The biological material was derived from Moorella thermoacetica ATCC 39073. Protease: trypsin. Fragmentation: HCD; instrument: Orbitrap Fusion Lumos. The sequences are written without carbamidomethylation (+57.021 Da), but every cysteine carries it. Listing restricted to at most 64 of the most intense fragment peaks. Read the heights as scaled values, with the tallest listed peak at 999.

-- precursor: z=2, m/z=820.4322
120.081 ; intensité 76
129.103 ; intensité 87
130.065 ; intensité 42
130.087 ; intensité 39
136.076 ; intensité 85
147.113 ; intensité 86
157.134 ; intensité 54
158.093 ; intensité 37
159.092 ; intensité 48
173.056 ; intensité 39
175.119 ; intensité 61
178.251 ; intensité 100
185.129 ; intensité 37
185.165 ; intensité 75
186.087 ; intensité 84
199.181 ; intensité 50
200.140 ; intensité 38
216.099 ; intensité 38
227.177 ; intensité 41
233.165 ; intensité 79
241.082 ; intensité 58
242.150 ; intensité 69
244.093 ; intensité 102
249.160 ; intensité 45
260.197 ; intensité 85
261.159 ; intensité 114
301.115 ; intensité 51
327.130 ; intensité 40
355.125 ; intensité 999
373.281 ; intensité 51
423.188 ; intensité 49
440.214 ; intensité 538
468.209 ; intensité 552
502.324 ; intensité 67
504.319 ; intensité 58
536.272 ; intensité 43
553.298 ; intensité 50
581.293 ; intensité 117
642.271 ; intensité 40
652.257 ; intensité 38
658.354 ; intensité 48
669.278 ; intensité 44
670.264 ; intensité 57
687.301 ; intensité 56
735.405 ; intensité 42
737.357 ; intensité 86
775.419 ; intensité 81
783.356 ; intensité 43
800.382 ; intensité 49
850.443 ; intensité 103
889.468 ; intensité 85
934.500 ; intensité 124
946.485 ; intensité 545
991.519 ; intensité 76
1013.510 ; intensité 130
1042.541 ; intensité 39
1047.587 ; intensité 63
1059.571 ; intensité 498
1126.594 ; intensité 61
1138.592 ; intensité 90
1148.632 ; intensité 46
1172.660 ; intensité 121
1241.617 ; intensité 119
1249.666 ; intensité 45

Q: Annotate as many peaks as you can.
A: [(147.113, "y1 +K"), (260.197, "y2 +L"), (373.281, "y3 +I"), (502.324, "y4 +E"), (775.419, "y7 +GTD"), (889.468, "y8 +N"), (946.485, "y9 +G"), (1059.571, "y10 +I"), (1172.660, "y11 +I"), (241.082, "b2 +[Gln->pyro-Glu]-QE"), (355.125, "b3 +N"), (468.209, "b4 +L"), (581.293, "b5 +I"), (129.103, "y1-H2O"), (130.087, "y1-NH3"), (1042.541, "y10-NH3"), (327.130, "a3"), (440.214, "a4"), (553.298, "a5"), (199.181, "LI-CO internal"), (216.099, "EN-CO internal"), (227.177, "LI internal"), (244.093, "EN internal")]

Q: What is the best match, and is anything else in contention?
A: [Gln->pyro-Glu]-QENLIIGNGTDEILK - secure, 99%
Likely also present: NADVDLYISFDNVR, 2+, precursor 820.90. Ions: y1 175.119, b2 186.087, b3 301.115, y6 737.357, y7 850.443, y8 1013.510, y9 1126.594, y10 1241.617